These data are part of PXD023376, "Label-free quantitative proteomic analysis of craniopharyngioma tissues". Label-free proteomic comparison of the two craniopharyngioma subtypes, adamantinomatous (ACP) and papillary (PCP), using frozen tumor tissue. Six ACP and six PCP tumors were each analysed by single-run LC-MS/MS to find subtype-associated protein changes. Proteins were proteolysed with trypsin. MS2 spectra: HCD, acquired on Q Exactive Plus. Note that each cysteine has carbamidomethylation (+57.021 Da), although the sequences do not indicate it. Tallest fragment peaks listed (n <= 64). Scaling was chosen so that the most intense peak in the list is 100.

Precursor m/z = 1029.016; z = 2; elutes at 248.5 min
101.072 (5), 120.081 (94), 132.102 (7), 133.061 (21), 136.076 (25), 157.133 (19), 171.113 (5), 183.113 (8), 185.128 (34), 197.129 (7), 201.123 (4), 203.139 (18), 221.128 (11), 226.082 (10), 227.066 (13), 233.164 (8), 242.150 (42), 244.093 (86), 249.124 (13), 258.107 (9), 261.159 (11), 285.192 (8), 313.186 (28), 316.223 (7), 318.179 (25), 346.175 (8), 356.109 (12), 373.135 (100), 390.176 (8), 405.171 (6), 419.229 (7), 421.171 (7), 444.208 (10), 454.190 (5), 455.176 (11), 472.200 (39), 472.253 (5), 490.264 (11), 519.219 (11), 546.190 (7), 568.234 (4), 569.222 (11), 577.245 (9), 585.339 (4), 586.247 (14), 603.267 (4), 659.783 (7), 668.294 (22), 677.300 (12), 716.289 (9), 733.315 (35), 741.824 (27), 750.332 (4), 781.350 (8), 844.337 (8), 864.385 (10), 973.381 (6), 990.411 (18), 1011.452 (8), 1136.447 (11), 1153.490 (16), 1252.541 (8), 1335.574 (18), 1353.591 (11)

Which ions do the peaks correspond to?
101.072 = imm. Q, 120.081 = imm. F, 132.102 = y(1), 136.076 = imm. Y, 171.113 = internal LG, 183.113 = internal VT-H2O, 185.128 = y(2)-H2O, 201.123 = internal VT, 203.139 = y(2), 221.128 = internal TF-CO, 226.082 = b(2)-H2O, 227.066 = b(2)-NH3, 233.164 = internal FL-CO, 242.150 = internal LGA, 244.093 = b(2), 249.124 = internal TF, 258.107 = internal QE, 261.159 = internal FL, 313.186 = internal GALA, 316.223 = y(3), 318.179 = internal FLG, 356.109 = b(3)-NH3, 373.135 = b(3), 390.176 = internal NFQ, 419.229 = internal TFLG, 421.171 = internal QEY, 444.208 = a(4), 454.190 = b(4)-H2O, 455.176 = b(4)-NH3, 472.200 = b(4), 519.219 = internal NFQE, 568.234 = b(5)-H2O, 569.222 = b(5)-NH3, 586.247 = b(5), 716.289 = b(6)-NH3, 733.315 = b(6), 844.337 = b(7)-NH3, 973.381 = b(8)-NH3, 990.411 = b(8), 1136.447 = b(9)-NH3, 1153.490 = b(9), 1252.541 = b(10), 1335.574 = b(11)-H2O, 1353.591 = b(11)

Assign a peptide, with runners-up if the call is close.
DQEVNFQEYVTFLGALAL (prob. 0.98)

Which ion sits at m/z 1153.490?
The peak at m/z 1153.490 is the ion b(9), which here means the first 9 residues (DQEVNFQEY), charge 1+.

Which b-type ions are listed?
b2, b3, b4, b5, b6, b8, b9, b10 and b11.